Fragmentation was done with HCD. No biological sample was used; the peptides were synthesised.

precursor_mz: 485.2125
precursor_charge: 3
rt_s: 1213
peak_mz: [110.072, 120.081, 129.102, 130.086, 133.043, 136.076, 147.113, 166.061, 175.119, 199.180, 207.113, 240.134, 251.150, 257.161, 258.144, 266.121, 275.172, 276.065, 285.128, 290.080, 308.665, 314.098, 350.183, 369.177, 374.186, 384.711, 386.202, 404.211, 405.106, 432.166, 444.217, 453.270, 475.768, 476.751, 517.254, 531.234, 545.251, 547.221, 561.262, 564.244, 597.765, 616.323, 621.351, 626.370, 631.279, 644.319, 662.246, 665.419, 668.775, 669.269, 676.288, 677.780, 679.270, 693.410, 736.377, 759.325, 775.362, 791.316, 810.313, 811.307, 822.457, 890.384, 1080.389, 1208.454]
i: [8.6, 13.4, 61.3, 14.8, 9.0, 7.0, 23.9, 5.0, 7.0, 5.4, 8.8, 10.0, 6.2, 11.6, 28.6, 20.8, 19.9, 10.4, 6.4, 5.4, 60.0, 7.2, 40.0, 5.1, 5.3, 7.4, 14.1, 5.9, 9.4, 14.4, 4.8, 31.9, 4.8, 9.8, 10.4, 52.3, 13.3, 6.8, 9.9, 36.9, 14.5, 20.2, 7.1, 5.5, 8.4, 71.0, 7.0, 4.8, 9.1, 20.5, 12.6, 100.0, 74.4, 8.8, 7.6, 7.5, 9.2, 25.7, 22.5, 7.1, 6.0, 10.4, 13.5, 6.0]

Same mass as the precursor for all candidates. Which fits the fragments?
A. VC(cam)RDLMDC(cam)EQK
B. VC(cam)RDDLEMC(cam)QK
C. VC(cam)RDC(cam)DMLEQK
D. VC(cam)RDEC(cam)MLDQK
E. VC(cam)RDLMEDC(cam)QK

Answer: A
The number of matched b and y ions is 13 for A, 6 for B, 7 for C, 6 for D and 10 for E.

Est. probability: 99%
Fragment assignments: 147.113 is y1+ | 275.172 is y2+ | 404.211 is y3+ | 564.244 is y4+ | 679.270 is y5+ | 810.313 is y6+ | 597.765 is y9++ | 677.780 is y10++ | 531.234 is b4+ | 266.121 is b4++ | 644.319 is b5+ | 775.362 is b6+ | 890.384 is b7+ | 129.102 is y1-H2O+ | 130.086 is y1-NH3+ | 257.161 is y2-H2O+ | 258.144 is y2-NH3+ | 386.202 is y3-H2O+ | 547.221 is y4-NH3+ | 662.246 is y5-NH3+ | 668.775 is y10-H2O++ | 669.269 is y10-NH3++ | 616.323 is a5+ | 276.065 is internal DC(cam) | 290.080 is internal C(cam)E | 405.106 is internal DC(cam)E | 432.166 is internal C(cam)RD | 545.251 is internal C(cam)RDL | 133.043 is Imm-C(cam)